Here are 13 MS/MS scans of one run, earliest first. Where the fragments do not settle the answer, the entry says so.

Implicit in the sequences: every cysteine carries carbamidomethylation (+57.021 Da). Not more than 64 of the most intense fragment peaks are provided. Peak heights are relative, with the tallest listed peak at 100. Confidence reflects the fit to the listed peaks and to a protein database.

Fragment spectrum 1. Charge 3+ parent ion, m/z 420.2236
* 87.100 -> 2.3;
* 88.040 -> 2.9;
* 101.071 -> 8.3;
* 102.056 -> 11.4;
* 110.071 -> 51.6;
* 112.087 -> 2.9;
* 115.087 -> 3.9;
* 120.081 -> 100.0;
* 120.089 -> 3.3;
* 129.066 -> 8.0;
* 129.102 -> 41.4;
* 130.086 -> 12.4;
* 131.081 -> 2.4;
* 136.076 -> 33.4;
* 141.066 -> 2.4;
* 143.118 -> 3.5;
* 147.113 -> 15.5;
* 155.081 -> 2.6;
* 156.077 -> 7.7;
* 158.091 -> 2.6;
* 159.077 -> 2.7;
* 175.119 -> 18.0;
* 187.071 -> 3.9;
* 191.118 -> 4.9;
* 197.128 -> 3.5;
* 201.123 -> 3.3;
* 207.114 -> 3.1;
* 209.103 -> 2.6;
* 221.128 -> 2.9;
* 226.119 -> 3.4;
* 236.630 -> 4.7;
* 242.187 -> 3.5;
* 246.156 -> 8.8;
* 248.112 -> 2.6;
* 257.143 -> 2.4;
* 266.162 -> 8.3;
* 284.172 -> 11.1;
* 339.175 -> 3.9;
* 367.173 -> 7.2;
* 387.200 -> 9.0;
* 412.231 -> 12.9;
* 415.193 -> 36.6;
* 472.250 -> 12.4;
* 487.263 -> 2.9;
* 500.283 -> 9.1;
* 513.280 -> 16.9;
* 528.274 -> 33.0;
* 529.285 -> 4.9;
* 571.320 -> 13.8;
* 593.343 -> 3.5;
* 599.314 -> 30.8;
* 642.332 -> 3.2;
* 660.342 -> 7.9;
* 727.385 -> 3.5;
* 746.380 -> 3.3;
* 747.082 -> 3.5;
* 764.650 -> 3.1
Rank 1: no peptide assigned

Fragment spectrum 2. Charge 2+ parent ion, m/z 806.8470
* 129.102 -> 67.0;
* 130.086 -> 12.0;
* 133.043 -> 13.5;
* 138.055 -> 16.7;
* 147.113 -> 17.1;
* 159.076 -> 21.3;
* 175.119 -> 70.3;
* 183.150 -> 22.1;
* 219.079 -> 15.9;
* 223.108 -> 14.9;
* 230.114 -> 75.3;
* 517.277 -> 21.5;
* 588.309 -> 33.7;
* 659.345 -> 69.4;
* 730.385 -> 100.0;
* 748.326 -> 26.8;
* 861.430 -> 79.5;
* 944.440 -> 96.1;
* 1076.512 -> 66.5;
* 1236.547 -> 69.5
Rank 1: SAAM(ox)CSQMAAANLDR - 0.99
Monoisotopic mass: 1611.6803 Da | Precursor error: -0.6 ppm | Backbone bonds with an ion: 10 of 14 | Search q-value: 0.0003
Peak identities: 133.043 [imm(C(cam))]; 159.076 [b2]; 175.119 [y1]; 219.079 [int AM(ox)]; 230.114 [b3]; 517.277 [y4]; 588.309 [y5]; 659.345 [y6]; 730.385 [y7]; 861.430 [y8]; 1076.512 [y10]; 1236.547 [y11]

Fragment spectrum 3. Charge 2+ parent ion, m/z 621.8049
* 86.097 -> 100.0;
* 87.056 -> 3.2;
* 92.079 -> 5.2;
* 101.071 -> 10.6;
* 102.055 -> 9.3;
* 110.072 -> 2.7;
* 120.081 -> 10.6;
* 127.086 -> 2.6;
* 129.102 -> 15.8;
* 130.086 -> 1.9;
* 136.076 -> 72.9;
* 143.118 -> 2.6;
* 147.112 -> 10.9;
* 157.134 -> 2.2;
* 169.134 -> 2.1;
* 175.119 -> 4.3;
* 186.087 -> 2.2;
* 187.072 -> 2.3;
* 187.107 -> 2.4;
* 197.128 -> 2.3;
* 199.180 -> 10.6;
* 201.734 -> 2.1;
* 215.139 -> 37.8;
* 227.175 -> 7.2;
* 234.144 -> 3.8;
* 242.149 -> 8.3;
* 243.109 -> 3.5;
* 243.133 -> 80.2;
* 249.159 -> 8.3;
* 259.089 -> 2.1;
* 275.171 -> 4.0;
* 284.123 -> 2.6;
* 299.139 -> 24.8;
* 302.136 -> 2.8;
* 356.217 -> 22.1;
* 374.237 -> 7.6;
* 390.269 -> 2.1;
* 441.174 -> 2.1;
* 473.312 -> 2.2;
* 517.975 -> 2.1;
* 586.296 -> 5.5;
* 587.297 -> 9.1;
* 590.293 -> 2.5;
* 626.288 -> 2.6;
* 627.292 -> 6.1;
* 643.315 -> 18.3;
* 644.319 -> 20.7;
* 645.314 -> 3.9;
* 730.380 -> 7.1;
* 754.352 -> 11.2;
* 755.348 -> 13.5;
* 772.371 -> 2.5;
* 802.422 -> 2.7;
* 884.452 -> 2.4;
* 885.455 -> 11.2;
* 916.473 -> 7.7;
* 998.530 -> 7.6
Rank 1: YYNAEEVVAGK - 0.80
Peak identities: 87.056 [imm(N)]; 102.055 [imm(E)]; 129.102 [y1-H2O]; 130.086 [y1-NH3]; 136.076 [imm(Y)]; 147.112 [y1]; 187.107 [y2-NH3]; 275.171 [y3]; 299.139 [a2]; 374.237 [y4]; 441.174 [b3]; 473.312 [y5]; 802.422 [y8]; 916.473 [y9]
Likely interfering peptide: IELLQGPNNNK/2 at m/z 620.34, with 243.133 [b2]; 356.217 [b3]; 586.296 [y5]; 643.315 [y6]; 884.452 [y8]

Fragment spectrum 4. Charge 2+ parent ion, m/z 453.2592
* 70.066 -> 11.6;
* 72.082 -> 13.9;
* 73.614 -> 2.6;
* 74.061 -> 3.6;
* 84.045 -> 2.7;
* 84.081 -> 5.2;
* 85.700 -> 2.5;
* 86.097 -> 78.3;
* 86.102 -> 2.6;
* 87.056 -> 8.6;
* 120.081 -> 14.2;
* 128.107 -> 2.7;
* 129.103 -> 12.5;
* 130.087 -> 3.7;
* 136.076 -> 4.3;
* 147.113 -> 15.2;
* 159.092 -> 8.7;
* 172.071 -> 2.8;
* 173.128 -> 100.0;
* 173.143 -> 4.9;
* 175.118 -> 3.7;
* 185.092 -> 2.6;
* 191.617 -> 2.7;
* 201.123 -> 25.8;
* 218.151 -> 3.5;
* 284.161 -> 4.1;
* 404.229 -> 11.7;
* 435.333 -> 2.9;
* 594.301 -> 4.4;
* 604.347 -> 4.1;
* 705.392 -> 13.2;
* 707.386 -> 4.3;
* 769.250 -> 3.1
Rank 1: SLTTVWAK - 0.85
Monoisotopic mass: 904.5018 Da | Precursor error: +2.2 ppm | Backbone bonds with an ion: 5 of 7 | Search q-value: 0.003
Peak identities: 72.082 [imm(V)]; 74.061 [imm(T)]; 84.081 [imm(K-NH3)]; 86.097 [imm(L/I)]; 129.103 [y1-H2O]; 130.087 [y1-NH3]; 147.113 [y1]; 159.092 [imm(W)]; 173.128 [a2]; 201.123 [b2]; 218.151 [y2]; 284.161 [b3-H2O]; 404.229 [y3]; 604.347 [y5]; 705.392 [y6]

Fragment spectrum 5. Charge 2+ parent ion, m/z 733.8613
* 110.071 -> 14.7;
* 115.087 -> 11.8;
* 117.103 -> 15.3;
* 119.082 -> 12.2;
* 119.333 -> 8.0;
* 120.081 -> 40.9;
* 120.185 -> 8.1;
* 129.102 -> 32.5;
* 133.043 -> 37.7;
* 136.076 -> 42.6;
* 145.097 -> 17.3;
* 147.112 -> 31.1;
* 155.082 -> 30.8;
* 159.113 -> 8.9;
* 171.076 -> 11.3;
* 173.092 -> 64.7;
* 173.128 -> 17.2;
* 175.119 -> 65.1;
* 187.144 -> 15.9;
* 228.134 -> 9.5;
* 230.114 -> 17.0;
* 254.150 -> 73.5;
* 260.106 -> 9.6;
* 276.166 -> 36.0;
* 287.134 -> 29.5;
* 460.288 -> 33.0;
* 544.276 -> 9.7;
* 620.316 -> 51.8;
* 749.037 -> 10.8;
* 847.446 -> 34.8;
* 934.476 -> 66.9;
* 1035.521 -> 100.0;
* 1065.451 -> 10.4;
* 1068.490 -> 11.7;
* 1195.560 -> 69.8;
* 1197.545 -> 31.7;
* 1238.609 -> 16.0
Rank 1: ATVCTSNLCALTR - 0.99
Monoisotopic mass: 1465.7017 Da | Precursor error: +4.3 ppm | Backbone bonds with an ion: 9 of 12 | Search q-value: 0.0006
Peak identities: 133.043 [imm(C(cam))]; 145.097 [a2]; 155.082 [b2-H2O]; 173.092 [b2]; 175.119 [y1]; 228.134 [int NL]; 254.150 [b3-H2O]; 260.106 [int VC]; 276.166 [y2]; 460.288 [y4]; 620.316 [y5]; 847.446 [y7]; 934.476 [y8]; 1035.521 [y9]; 1195.560 [y10]

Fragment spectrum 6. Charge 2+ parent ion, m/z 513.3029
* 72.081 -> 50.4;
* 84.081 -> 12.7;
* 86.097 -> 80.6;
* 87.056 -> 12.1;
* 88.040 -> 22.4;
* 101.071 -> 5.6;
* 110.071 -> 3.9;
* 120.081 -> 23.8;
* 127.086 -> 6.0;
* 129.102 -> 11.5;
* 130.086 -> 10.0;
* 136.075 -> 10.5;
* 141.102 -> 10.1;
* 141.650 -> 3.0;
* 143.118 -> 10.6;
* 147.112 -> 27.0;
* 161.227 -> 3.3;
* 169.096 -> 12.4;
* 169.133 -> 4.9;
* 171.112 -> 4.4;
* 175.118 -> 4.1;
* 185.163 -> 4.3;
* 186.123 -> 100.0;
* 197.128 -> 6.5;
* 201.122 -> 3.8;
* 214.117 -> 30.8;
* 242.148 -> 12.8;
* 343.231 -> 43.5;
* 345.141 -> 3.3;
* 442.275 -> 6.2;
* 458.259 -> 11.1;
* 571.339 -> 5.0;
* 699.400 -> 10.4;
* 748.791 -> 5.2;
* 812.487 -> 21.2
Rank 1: NVLQIDPVK - 0.99
Monoisotopic mass: 1024.5917 Da | Precursor error: -0.4 ppm | Backbone bonds with an ion: 6 of 8 | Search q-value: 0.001
Peak identities: 72.081 [imm(V)]; 84.081 [imm(K-NH3)]; 86.097 [imm(L/I)]; 87.056 [a1]; 88.040 [imm(D)]; 101.071 [imm(Q)]; 129.102 [y1-H2O]; 130.086 [y1-NH3]; 147.112 [y1]; 169.133 [int PV-CO]; 186.123 [a2]; 197.128 [int PV]; 214.117 [b2]; 242.148 [int LQ]; 343.231 [y3]; 458.259 [y4]; 571.339 [y5]; 699.400 [y6]; 812.487 [y7]

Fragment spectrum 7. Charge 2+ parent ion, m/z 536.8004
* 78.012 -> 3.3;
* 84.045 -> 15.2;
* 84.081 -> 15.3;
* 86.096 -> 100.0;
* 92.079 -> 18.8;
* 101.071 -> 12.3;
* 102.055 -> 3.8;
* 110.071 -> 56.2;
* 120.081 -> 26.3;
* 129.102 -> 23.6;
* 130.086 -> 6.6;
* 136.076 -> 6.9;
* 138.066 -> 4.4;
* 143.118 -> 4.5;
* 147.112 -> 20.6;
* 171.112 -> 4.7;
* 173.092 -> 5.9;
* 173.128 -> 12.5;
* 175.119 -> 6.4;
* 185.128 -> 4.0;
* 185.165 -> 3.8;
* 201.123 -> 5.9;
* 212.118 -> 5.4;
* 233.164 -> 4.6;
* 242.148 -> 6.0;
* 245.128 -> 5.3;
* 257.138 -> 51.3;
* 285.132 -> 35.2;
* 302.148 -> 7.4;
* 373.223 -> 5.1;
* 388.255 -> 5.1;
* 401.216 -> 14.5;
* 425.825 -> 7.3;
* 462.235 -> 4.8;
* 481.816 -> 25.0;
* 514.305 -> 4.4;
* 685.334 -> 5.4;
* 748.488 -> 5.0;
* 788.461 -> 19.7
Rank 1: none found

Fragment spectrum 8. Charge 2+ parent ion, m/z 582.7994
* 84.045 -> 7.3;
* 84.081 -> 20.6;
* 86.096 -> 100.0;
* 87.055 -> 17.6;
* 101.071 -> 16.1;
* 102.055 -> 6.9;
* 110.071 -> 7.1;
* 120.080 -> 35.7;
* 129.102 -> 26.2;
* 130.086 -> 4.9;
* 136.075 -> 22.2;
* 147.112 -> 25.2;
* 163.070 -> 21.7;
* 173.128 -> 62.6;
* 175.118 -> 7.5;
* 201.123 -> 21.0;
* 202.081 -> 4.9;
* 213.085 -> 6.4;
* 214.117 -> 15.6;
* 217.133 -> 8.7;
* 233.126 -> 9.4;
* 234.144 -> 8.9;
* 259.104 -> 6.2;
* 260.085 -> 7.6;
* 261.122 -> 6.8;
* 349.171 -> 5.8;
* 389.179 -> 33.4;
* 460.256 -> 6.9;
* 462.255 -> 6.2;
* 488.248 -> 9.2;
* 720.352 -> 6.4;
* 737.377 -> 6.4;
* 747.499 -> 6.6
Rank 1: unidentified

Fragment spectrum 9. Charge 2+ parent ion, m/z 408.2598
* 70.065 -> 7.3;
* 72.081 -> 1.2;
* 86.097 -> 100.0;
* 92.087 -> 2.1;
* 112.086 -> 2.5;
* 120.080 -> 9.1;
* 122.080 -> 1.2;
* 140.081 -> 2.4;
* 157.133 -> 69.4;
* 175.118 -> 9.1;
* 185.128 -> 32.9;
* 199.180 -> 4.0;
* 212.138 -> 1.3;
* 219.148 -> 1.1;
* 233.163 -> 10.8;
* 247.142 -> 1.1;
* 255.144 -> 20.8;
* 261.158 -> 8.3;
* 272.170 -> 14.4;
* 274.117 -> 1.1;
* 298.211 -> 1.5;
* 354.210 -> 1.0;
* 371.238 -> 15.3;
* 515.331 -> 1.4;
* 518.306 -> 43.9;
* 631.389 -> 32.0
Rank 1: ALLFVPR - 0.70; AILFVPR - 0.15
Mass alone cannot separate the I and L versions.
Peak identities (first sequence): 70.065 [imm(P)]; 72.081 [imm(V)]; 86.097 [imm(L/I)]; 112.086 [imm(R-NH3)]; 120.080 [imm(F)]; 157.133 [a2]; 175.118 [y1]; 185.128 [b2]; 219.148 [int FV-CO]; 233.163 [int LF-CO]; 247.142 [int FV]; 255.144 [y2-NH3]; 261.158 [int LF]; 272.170 [y2]; 298.211 [b3]; 354.210 [y3-NH3]; 371.238 [y3]; 518.306 [y4]; 631.389 [y5]

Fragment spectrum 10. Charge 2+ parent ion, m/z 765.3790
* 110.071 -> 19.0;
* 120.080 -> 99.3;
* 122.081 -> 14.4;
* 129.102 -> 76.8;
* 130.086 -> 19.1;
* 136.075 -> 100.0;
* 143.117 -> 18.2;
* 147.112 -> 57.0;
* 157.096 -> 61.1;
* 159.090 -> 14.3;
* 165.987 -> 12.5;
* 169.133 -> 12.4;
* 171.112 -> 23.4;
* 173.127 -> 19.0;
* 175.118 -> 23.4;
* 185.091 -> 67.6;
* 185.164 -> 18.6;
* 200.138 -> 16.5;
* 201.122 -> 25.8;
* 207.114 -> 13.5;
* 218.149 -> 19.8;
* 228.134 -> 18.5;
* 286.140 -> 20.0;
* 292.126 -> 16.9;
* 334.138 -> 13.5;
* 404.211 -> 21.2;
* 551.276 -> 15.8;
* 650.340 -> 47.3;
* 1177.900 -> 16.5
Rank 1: no reliable match

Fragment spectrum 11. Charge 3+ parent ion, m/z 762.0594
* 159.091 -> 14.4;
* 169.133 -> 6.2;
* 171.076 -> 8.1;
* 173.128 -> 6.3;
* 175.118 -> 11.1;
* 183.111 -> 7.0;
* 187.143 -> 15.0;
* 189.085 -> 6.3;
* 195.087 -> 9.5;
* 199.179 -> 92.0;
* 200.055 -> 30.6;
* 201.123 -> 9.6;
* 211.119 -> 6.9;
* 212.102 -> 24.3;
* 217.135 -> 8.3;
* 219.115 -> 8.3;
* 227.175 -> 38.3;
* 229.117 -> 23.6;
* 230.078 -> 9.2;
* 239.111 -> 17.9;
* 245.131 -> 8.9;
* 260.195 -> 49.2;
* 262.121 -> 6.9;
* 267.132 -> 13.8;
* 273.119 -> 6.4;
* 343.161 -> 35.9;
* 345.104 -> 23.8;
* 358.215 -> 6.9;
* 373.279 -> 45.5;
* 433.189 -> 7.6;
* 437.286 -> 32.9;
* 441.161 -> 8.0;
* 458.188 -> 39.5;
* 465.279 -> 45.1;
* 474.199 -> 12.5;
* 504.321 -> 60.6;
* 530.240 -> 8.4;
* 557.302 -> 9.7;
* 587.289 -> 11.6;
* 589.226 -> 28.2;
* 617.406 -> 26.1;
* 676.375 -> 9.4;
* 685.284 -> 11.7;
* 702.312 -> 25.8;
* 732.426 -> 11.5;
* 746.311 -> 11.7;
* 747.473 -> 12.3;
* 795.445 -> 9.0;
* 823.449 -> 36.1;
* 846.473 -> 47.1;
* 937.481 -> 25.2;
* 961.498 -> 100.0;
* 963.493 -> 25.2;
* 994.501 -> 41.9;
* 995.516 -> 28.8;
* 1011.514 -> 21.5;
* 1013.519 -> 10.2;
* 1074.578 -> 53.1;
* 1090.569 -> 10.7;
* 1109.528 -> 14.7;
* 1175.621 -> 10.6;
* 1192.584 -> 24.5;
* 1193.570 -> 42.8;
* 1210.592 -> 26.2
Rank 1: not identified

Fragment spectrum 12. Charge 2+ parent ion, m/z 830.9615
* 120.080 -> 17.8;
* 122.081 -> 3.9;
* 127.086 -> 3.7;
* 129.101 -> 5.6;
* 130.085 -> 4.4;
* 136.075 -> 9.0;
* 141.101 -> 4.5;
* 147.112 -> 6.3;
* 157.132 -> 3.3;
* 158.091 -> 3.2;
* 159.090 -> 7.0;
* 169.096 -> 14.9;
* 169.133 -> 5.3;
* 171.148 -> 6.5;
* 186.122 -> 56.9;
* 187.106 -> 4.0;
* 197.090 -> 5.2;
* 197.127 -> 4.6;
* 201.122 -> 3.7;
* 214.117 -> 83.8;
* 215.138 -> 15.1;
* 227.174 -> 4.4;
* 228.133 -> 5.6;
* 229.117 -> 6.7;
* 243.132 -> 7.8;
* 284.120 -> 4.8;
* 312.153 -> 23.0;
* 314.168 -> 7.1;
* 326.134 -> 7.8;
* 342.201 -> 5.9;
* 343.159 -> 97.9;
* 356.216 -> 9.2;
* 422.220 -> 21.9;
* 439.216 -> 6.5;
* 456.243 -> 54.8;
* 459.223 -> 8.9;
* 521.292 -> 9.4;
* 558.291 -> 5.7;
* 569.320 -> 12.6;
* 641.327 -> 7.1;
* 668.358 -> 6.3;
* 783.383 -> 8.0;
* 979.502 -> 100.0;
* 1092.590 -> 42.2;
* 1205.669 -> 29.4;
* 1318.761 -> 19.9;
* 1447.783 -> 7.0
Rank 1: NVEIILPVDFVTSSK - 0.99
Monoisotopic mass: 1659.9083 Da | Precursor error: +0.1 ppm | Backbone bonds with an ion: 10 of 14 | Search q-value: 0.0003
Peak identities: 120.080 [imm(F)]; 129.101 [y1-H2O]; 130.085 [y1-NH3]; 147.112 [y1]; 169.133 [int PV-CO]; 186.122 [a2]; 197.090 [b2-NH3]; 197.127 [int PV]; 201.122 [int VT]; 214.117 [b2]; 215.138 [int EI-CO]; 227.174 [int II]; 229.117 [int VE]; 243.132 [int EI]; 312.153 [int PVD]; 326.134 [b3-NH3]; 342.201 [int VEI]; 343.159 [b3]; 356.216 [int EII]; 422.220 [y4]; 439.216 [b4-NH3]; 456.243 [b4]; 459.223 [int PVDF]; 521.292 [y5]; 558.291 [int PVDFV]; 569.320 [b5]; 668.358 [y6]; 783.383 [y7]; 979.502 [y9]; 1092.590 [y10]; 1205.669 [y11]; 1318.761 [y12]; 1447.783 [y13]

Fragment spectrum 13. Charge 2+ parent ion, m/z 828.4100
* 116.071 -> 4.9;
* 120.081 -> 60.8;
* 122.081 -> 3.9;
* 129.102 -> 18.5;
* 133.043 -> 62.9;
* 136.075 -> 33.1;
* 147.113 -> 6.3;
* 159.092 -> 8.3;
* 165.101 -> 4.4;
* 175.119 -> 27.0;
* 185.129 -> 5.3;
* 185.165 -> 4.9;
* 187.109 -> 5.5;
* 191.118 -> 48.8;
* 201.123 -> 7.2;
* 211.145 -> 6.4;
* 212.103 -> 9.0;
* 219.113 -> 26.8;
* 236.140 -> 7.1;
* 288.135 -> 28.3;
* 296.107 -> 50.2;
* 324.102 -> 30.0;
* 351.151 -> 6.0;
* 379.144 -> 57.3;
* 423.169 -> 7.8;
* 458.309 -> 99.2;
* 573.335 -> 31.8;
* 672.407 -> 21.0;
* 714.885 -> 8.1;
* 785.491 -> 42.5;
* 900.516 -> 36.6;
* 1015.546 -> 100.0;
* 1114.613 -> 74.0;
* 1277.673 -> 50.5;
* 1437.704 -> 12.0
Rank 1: AFCYVDDLVDGLIR - 0.99
Monoisotopic mass: 1654.8025 Da | Precursor error: +1.8 ppm | Backbone bonds with an ion: 10 of 13 | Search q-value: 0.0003
Peak identities: 120.081 [imm(F)]; 133.043 [imm(C(cam))]; 136.075 [imm(Y)]; 175.119 [y1]; 191.118 [a2]; 219.113 [b2]; 296.107 [int CY-CO]; 324.102 [int CY]; 351.151 [a3]; 379.144 [b3]; 423.169 [int CYV]; 458.309 [y4]; 573.335 [y5]; 672.407 [y6]; 785.491 [y7]; 900.516 [y8]; 1015.546 [y9]; 1114.613 [y10]; 1277.673 [y11]; 1437.704 [y12]

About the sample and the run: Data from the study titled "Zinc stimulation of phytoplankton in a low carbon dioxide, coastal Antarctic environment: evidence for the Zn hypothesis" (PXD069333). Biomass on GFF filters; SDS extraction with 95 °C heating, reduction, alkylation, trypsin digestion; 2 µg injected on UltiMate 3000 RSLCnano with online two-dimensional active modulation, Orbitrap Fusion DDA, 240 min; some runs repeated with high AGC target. Conditions of this sample: organism: marine phytoplankton community (marine metagenome); material: seawater particulate biomass on GFF filter; setting: coastal Antarctic surface ocean, shipboard incubation. The enzyme used for digestion was trypsin. Mass spectrometer: Orbitrap Fusion.